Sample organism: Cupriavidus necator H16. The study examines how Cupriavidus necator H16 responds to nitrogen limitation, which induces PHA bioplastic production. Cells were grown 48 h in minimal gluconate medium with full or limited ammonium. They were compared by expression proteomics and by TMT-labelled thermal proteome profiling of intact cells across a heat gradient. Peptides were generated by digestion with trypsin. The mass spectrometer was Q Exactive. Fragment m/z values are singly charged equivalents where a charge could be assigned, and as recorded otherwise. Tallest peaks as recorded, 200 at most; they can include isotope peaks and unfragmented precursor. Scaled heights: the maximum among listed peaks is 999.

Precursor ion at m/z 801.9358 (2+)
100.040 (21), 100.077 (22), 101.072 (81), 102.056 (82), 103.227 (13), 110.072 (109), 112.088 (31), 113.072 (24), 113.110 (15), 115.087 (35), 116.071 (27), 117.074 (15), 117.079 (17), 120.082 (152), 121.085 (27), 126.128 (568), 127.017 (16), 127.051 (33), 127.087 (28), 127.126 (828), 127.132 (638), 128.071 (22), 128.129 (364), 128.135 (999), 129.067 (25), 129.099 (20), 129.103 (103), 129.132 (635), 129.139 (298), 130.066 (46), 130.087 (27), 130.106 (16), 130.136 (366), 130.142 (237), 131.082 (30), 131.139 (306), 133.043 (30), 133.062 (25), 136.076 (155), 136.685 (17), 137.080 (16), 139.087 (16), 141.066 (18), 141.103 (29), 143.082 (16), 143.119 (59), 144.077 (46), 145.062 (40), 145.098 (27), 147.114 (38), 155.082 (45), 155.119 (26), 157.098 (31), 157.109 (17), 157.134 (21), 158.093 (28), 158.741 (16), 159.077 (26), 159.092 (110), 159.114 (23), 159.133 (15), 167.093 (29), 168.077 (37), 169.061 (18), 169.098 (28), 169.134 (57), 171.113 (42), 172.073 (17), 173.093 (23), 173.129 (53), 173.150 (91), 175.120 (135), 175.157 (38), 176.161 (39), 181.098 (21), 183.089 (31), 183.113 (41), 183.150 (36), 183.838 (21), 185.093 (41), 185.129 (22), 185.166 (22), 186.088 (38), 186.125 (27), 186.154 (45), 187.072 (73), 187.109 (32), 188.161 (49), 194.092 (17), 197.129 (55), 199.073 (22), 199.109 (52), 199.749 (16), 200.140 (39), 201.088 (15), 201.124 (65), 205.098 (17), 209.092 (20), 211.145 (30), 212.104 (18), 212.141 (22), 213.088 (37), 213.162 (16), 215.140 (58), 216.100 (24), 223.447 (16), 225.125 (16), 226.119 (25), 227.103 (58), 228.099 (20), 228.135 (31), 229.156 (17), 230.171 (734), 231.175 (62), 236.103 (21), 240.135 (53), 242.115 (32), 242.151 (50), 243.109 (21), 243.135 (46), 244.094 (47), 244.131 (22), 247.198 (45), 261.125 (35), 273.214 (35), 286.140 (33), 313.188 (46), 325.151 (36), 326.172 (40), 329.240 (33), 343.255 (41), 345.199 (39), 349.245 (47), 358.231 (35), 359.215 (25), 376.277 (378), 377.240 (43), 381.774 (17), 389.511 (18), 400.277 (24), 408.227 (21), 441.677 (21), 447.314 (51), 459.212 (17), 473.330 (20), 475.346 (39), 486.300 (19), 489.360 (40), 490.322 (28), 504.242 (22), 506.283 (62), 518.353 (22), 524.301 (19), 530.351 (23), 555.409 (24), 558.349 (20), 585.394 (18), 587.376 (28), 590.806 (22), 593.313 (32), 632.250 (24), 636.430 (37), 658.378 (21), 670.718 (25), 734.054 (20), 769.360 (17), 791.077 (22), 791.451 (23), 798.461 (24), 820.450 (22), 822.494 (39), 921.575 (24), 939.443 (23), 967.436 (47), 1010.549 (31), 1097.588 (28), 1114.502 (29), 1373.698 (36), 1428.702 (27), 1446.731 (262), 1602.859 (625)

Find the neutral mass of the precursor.
1601.857 Da, which is the difference m/z − 1.00728 multiplied by 2.

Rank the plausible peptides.
* [TMT6plex]-FESGMGEFLK[TMT6plex] | 99%

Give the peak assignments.
102.056 -> imm(E) | 120.082 -> imm(F) | 121.085 -> imm(F) iso1 | 126.128 -> reporter | 127.126 -> reporter | 127.132 -> reporter | 128.129 -> reporter | 128.135 -> reporter | 129.132 -> reporter | 129.139 -> reporter | 130.136 -> reporter | 130.142 -> reporter | 131.139 -> reporter | 230.171 -> whole tag | 231.175 -> whole tag iso1 | 349.245 -> a1 | 376.277 -> y1 | 377.240 -> b1 | 489.360 -> y2 | 506.283 -> b2 | 593.313 -> b3 | 636.430 -> y3 | 822.494 -> y5 | 939.443 -> a7 | 967.436 -> b7 | 1010.549 -> y7 | 1097.588 -> y8 | 1114.502 -> b8 | 1602.859 -> prec

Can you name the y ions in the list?
y1, y2, y3, y5, y7 and y8.

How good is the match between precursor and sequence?
That is an error of +2.6 ppm, since the calculated m/z is 801.9337.

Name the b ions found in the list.
b1, b2, b3, b7 and b8.

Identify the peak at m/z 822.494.
The signal at m/z 822.494 is annotated y5: the last 5 residues (GEFLK), charge 1+.